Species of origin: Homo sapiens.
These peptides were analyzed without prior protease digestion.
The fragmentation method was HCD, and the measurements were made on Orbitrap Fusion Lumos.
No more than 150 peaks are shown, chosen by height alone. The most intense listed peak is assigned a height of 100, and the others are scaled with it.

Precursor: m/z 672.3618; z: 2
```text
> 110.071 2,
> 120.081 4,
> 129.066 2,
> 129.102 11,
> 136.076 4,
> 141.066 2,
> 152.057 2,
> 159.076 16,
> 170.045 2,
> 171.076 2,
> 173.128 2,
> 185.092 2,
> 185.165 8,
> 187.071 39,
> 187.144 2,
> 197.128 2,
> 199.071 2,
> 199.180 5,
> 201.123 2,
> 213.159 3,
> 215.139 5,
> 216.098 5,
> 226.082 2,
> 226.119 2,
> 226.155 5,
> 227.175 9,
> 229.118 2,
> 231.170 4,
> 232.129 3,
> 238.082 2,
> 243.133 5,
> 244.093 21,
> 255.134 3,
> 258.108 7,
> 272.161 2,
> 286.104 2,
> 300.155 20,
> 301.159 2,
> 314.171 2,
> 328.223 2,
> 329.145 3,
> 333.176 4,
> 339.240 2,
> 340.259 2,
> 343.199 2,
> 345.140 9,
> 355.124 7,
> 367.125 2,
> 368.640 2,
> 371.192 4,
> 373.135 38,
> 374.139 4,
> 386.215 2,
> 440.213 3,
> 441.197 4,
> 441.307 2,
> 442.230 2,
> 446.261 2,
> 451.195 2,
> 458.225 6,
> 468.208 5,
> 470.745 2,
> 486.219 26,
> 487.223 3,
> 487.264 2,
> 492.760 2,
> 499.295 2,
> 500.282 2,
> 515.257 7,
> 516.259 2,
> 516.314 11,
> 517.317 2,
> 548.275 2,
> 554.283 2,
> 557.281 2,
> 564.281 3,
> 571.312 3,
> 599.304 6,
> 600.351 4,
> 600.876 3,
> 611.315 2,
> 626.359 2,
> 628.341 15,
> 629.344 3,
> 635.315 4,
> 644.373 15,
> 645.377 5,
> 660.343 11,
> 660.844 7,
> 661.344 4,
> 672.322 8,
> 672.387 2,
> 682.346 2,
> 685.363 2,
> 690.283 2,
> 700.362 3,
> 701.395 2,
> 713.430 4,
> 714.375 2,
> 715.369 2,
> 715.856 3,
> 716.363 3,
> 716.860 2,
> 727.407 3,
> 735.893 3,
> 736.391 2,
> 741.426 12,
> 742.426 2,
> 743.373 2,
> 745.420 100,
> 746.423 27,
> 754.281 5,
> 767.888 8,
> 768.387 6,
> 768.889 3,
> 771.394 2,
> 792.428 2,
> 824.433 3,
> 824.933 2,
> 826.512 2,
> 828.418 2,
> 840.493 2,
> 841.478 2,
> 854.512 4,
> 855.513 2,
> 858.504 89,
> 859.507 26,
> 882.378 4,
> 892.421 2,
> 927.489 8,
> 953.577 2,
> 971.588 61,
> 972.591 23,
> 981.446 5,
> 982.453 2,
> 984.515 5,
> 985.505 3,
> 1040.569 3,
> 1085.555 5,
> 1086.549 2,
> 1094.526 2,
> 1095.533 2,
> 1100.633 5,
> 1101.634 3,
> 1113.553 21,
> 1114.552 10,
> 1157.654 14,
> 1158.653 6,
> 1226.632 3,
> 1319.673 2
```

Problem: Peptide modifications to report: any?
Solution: No, none to report.

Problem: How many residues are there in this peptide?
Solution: Peptide length = 12 residues.

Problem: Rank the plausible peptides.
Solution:
- DAGELITQRELV - 99%

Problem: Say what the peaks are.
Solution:
129.066 internal-AG
159.076 a2+
187.071 b2+
187.144 internal-IT-CO
197.128 internal-IT-H2O
199.180 internal-LI-CO
213.159 y2-H2O+
215.139 internal-IT
216.098 a3+
226.082 b3-H2O+
227.175 internal-LI
231.170 y2+
243.133 internal-EL
244.093 b3+
258.108 internal-AGE
300.155 internal-GEL
301.159 internal-GEL 13C
328.223 internal-LIT
343.199 internal-ITQ
345.140 a4+
355.124 b4-H2O+
371.192 internal-AGEL
373.135 b4+
374.139 b4+ 13C
386.215 internal-TQR
458.225 a5+
468.208 b5-H2O+
486.219 b5+
487.223 b5+ 13C
492.760 b9++
499.295 internal-ITQR
515.257 internal-TQRE
516.259 internal-TQRE 13C
516.314 y4+
517.317 y4+ 13C
548.275 b10-H2O++
557.281 b10++
571.312 a6+
599.304 b6+
626.359 y5-H2O+
644.373 y5+
645.377 y5+ 13C
682.346 b7-H2O+
727.407 y6-H2O+
745.420 y6+
746.423 y6+ 13C
840.493 y7-H2O+
841.478 y7-NH3+
858.504 y7+
859.507 y7+ 13C
953.577 y8-H2O+
971.588 y8+
972.591 y8+ 13C
984.515 b9+
1085.555 a10+
1095.533 b10-H2O+
1100.633 y9+
1101.634 y9+ 13C
1113.553 b10+
1114.552 b10+ 13C
1157.654 y10+
1158.653 y10+ 13C
1226.632 b11+

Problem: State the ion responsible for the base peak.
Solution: The peak at m/z 745.420 belongs to y6+, i.e. the last 6 residues (TQRELV), charge 1+.

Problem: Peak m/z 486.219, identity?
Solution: The ion at m/z 486.219 is b5+, corresponding to the first 5 residues (DAGEL), charge 1+.

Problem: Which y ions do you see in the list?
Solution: y2, y4, y5, y6, y7, y8, y9 and y10.

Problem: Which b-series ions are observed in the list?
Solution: b2, b3, b4, b5, b6, b9, b10 and b11.